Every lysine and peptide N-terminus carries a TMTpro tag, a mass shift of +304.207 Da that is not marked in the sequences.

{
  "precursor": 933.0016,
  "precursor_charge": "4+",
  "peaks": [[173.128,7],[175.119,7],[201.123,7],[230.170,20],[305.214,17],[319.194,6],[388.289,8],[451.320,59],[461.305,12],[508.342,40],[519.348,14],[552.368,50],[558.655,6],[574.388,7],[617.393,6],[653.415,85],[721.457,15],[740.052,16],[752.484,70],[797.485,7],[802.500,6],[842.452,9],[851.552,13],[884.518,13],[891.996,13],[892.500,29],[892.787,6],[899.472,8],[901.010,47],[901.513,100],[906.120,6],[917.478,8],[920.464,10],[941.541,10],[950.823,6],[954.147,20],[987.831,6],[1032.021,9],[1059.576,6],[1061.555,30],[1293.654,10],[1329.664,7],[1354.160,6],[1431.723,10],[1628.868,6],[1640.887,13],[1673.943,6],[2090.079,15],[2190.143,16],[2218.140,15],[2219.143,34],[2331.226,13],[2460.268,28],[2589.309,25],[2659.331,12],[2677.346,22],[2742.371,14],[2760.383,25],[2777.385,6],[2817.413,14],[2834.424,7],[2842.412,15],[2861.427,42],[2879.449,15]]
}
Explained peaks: y1 = 451.32 | y2 = 552.37 | y3 = 653.42 | y4 = 752.48 | y5 = 851.55 | b6 = 1061.56 | b11 = 2090.08 | b12 = 2218.14 | b12 3+ = 740.05 | b13 = 2331.23 | b14 = 2460.27 | b15 = 2589.31 | b16 3+ = 892.79 | b17 = 2777.39 | b16-NH3 = 2659.33 | b16-H2O 2+ = 1329.66 | b17-NH3 = 2760.38 | b18-NH3 = 2861.43 | a12 = 2190.14 | int. TV-CO = 173.13 | int. TV = 201.12 | whole tag = 305.21 | b12 isotope = 2219.14
Putative peptide: NREELDKYW(+31.99)SQQIEESTTVVTTK [0.85]
Modifications: dioxidation on W9
Theoretical neutral mass: 3727.9726 Da
Explained intensity: 50%
Bond coverage: 13 of 22
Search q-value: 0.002
Protein: Keratin, type I cytoskeletal 18 (Krt18, P05784)
Organism: Mus musculus
Order not shown by the fragments: N1-D6, K7-Q11

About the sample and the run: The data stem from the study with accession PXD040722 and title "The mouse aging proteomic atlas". In terms of species, the sample is from Mus musculus. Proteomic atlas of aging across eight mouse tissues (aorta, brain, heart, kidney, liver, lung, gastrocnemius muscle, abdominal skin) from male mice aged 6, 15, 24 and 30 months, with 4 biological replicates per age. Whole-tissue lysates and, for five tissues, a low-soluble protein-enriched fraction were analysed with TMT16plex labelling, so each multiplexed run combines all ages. Proteolysis was carried out with trypsin. The instrument used was Orbitrap Fusion Lumos.